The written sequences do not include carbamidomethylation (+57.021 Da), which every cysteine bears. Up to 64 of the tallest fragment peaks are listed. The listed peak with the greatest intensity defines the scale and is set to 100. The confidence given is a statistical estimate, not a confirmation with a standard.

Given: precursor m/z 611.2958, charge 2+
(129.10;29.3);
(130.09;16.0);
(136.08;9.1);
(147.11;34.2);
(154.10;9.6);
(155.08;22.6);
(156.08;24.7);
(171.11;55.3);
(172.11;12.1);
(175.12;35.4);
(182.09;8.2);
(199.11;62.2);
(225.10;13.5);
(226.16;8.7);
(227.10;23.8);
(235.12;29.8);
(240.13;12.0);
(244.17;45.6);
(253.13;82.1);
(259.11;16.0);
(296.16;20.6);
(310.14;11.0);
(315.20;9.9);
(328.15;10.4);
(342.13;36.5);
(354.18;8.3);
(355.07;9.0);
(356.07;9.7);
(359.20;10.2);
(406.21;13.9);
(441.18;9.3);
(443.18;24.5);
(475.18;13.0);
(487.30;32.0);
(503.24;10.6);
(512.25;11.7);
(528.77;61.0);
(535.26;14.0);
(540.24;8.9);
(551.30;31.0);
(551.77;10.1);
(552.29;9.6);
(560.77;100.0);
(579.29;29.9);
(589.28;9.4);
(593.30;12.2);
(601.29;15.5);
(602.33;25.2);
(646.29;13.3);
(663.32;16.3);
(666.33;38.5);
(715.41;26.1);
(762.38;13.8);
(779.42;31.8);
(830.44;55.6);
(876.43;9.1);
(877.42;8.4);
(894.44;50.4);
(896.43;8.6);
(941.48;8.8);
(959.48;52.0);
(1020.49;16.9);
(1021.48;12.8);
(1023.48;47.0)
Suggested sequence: TPEDLDTM(+15.99)KR, 99%
Modified residues: oxidation on M8
Elemental formula: C49H84N14O20S
Theoretical neutral mass: 1220.5707 Da
Explained intensity: 58%
Backbone bonds with an ion: 7 of 9
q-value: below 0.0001
Measured neutral mass: 1220.577 Da
Order taken from the database: T7-K9
Fragment ions:
- a2, 171.11
- y1, 175.12
- b2, 199.11
- b3-H2O, 310.14
- b3, 328.15
- int(PED), 342.13
- b4, 443.18
- y4-CH4SO, 487.30
- y8-H2O++, 503.24
- y8++, 512.25
- y9-CH4SO++, 528.77
- y4, 551.30
- y9-H2O++, 551.77
- y9++, 560.77
- precursor-CH4SO++, 579.29
- y5-CH4SO, 602.33
- y5, 666.33
- y6-CH4SO, 715.41
- y6-NH3, 762.38
- y6, 779.42
- y7-CH4SO, 830.44
- y7-H2O, 876.43
- y7-NH3, 877.42
- y7, 894.44
- y8-CH4SO, 959.48
- y8, 1023.48

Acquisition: Sampled organism(s): Arabidopsis thaliana. Proteolysis: trypsin. Instrument | Q Exactive.